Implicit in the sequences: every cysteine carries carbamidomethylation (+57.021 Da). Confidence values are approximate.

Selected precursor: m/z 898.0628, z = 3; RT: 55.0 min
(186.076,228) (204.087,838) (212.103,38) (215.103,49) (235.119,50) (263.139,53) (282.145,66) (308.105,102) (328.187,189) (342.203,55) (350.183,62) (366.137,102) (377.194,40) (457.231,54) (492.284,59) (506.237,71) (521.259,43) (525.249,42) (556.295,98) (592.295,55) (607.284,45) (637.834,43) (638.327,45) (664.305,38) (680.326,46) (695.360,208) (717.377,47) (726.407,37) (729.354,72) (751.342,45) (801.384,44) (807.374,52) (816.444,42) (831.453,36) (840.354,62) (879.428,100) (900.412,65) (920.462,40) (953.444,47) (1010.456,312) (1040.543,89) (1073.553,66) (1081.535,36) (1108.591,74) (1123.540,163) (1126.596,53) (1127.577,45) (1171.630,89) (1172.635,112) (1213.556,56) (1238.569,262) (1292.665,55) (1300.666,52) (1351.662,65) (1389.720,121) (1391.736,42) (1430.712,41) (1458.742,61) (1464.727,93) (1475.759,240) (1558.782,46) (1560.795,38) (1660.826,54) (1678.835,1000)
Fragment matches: 186.076 is HexNAc-H2O | 204.087 is HexNAc | 215.103 is b2 | 328.187 is b3 | 342.203 is internal DLI | 366.137 is HexHexNAc | 457.231 is internal DLID | 556.295 is b5 | 680.326 is y12-NH3^2 | 726.407 is b7 | 807.374 is y7 | 920.462 is y8 | 1475.759 is Y0 | 1678.835 is Y1
Proposed sequence: VDLIDLGLCN[Glycan:HexNAc2Hex5]STR
P(correct): 90%
PTMs: an N-glycan of composition HexNAc2Hex5 on N10; Molecular formula: C107H182N20O57S; Explained intensity: 45%; Backbone bonds with an ion: 5 of 12; Measured neutral mass: 2691.167 Da

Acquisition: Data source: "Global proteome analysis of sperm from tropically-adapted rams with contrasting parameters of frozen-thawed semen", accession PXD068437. The sample is from Ovis aries. Sample details: strain: hair sheep. The sample was digested using trypsin. Mass spectrometer: Q Exactive Plus.